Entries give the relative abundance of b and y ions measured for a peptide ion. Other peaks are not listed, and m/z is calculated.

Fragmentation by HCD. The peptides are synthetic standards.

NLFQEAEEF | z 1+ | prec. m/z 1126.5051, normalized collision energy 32
[166.086, 9.0] "y(1)" | [228.134, 87.0] "b(2)" | [295.129, 4.0] "y(2)" | [375.203, 100.0] "b(3)" | [424.171, 1.0] "y(3)" |
[495.209, 1.0] "y(4)" | [503.261, 16.0] "b(4)" | [632.304, 26.0] "b(5)" | [703.341, 11.0] "b(6)" | [752.310, 2.0] "y(6)" |
[832.384, 4.0] "b(7)"

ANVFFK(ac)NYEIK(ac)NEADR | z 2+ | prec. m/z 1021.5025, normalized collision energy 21
[175.119, 14.0] "y(1)" | [186.087, 25.0] "b(2)" | [285.156, 53.0] "b(3)" | [290.146, 17.0] "y(2)" | [361.183, 35.0] "y(3)" |
[432.224, 43.0] "b(4)" | [490.226, 24.0] "y(4)" | [579.293, 33.0] "b(5)" | [604.269, 82.0] "y(5)" | [732.360, 23.0] "y(11) 2+" |
[749.398, 47.0] "b(6)" | [774.374, 100.0] "y(6)" | [805.894, 23.0] "y(12) 2+" | [863.441, 26.0] "b(7)" | [879.428, 46.0] "y(13) 2+" |
[887.458, 59.0] "y(7)" | [928.963, 19.0] "y(14) 2+" | [1016.501, 78.0] "y(8)" | [1026.504, 34.0] "b(8)" | [1155.547, 23.0] "b(9)" |
[1179.564, 51.0] "y(9)" | [1268.631, 24.0] "b(10)" | [1293.607, 91.0] "y(10)" | [1438.737, 17.0] "b(11)" | [1463.713, 51.0] "y(11)" |
[1552.779, 5.0] "b(12)" | [1610.781, 42.0] "y(12)" | [1681.822, 6.0] "b(13)" | [1752.859, 4.0] "b(14)" | [1757.849, 12.0] "y(13)"

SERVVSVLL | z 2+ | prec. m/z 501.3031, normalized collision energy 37
[132.102, 35.0] "y(1)" | [217.082, 2.0] "b(2)" | [245.186, 24.0] "y(2)" | [329.680, 1.0] "b(6) 2+" | [373.183, 10.0] "b(3)" |
[472.251, 6.0] "b(4)" | [571.320, 12.0] "b(5)" | [658.352, 77.0] "b(6)" | [757.420, 100.0] "b(7)" | [870.504, 19.0] "b(8)"